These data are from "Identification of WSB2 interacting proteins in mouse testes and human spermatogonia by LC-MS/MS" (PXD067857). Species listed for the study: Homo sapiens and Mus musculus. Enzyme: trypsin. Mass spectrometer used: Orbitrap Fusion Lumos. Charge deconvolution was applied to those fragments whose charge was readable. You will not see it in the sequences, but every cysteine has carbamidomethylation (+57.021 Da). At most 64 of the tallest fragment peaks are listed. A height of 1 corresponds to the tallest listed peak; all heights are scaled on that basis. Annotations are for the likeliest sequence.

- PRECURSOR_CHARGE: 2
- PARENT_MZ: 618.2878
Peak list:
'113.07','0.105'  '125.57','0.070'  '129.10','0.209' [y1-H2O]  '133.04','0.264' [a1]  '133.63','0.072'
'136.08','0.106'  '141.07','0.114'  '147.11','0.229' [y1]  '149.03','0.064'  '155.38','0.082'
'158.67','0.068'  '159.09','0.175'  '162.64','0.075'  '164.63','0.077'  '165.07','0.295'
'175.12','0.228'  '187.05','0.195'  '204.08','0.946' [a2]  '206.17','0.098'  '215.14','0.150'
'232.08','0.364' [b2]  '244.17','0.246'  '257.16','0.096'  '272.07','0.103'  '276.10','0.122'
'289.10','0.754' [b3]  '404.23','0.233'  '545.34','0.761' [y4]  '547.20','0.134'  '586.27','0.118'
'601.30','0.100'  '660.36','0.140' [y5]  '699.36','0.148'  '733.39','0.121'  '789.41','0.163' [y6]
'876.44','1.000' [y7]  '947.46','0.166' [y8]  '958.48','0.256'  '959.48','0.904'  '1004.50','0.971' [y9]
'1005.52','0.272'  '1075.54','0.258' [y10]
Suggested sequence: CAGASEDIREK
Estimated confidence: very strong
Modifications: only the fixed ones
Monoisotopic mass: 1234.5612 Da
Error: -0.1 ppm
Explained intensity: 56%
Backbone bonds with an ion: 8 of 10
Peptide ends: one end was not made by the enzyme